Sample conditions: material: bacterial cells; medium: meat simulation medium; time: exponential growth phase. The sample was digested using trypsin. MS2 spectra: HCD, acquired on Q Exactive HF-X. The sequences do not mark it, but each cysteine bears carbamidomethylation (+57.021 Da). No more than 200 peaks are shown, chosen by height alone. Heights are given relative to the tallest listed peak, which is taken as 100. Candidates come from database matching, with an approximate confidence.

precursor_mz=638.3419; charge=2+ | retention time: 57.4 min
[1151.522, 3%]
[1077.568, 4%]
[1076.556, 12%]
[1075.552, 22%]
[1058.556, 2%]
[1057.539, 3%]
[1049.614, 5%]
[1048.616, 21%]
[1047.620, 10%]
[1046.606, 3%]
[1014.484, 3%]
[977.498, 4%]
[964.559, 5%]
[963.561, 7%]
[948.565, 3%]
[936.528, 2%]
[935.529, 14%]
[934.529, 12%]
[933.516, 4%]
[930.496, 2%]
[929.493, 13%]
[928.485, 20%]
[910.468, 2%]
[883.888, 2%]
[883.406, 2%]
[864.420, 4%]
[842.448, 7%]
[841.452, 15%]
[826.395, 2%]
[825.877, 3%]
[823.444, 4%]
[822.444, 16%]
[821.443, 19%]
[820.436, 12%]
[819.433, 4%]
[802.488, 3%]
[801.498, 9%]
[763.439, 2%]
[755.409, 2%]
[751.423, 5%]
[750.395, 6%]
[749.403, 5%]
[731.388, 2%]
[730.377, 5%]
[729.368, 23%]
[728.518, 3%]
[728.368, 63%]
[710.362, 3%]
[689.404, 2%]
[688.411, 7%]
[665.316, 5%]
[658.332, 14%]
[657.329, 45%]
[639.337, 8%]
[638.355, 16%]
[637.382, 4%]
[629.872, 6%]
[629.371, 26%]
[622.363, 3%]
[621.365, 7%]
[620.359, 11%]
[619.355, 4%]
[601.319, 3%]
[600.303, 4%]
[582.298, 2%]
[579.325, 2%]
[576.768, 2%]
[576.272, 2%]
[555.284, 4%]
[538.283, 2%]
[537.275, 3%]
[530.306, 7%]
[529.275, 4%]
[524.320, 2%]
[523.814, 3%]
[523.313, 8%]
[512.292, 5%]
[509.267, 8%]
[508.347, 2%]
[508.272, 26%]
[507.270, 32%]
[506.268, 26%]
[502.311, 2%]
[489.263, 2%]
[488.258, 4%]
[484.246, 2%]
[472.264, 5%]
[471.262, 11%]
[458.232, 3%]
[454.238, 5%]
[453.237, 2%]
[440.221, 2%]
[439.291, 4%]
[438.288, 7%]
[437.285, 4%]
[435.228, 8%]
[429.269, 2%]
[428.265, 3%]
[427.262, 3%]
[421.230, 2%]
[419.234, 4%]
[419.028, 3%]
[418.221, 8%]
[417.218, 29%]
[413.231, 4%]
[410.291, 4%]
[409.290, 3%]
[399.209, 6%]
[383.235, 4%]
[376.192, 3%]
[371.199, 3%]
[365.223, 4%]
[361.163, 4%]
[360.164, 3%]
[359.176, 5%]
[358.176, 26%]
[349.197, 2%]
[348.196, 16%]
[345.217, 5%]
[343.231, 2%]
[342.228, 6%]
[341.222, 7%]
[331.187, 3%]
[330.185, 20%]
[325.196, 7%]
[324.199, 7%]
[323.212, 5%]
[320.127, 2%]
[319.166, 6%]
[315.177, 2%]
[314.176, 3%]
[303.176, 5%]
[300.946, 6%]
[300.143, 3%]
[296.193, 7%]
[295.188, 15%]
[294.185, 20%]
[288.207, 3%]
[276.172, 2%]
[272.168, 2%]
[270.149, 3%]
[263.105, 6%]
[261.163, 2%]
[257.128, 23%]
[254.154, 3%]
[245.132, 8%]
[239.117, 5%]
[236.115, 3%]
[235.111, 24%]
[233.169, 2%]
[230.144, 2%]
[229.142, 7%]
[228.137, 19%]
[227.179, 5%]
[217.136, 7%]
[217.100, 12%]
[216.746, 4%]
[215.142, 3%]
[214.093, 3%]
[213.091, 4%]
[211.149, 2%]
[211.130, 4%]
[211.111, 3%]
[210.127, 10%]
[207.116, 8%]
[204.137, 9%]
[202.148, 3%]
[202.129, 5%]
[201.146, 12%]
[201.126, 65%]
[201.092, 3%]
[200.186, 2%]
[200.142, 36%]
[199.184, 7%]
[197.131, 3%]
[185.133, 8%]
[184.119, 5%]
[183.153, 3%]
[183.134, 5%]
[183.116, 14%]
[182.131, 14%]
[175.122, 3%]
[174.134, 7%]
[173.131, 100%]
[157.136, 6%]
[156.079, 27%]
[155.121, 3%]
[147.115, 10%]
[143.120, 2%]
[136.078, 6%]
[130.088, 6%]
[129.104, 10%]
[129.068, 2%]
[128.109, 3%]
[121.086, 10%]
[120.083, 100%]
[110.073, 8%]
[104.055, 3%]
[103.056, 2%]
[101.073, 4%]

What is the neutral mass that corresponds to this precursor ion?
Multiplying (m/z − 1.00728) by 2 gives a neutral mass of 1274.669 Da.

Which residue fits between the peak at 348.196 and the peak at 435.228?
The spacing comes out at 87.032. That corresponds to serine (S), residue mass 87.032.

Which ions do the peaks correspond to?
156.079 (y1), 257.128 (y2), 358.176 (y3), 471.262 (y4), 600.303 (y5), 657.329 (y6), 728.368 (y7), 841.452 (y8), 421.230 (y8++), 928.485 (y9), 1075.552 (y10), 201.126 (b2), 348.196 (b3), 435.228 (b4), 619.355 (b6), 239.117 (y2-H2O), 582.298 (y5-H2O), 710.362 (y7-H2O), 910.468 (y9-H2O), 1057.539 (y10-H2O), 529.275 (y10-H2O++), 183.116 (b2-H2O), 330.185 (b3-H2O), 417.218 (b4-H2O), 530.306 (b5-H2O), 173.131 (a2), 101.073 (int. AG-CO), 129.068 (int. AG), 157.136 (int. IA-CO), 185.133 (int. IA), 197.131 (int. IT-H2O), 207.116 (int. FS-CO), 215.142 (int. IT), 217.100 (int. FS-H2O), 233.169 (int. IF-CO), 235.111 (int. FS), 261.163 (int. IF), 371.199 (int. IAGE), 419.234 (int. FSIA), 110.073 (imm H), 120.083 (imm F), 121.086 (imm F isotope), 174.134 (a2 isotope), 184.119 (b2-H2O isotope), 202.129 (b2 isotope), 236.115 (int. FS isotope), 331.187 (b3-H2O isotope), 349.197 (b3 isotope), 359.176 (y3 isotope), 418.221 (b4-H2O isotope), 472.264 (y4 isotope), 658.332 (y6 isotope), 729.368 (y7 isotope), 730.377 (y7 2nd isotope), 842.448 (y8 isotope), 929.493 (y9 isotope), 930.496 (y9 2nd isotope), 1076.556 (y10 isotope), 1077.568 (y10 2nd isotope)

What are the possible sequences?
SIFSIAGEITTH - 99%

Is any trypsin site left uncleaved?
There are none.

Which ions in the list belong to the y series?
y1, y2, y3, y4, y5, y6, y7, y8, y9 and y10.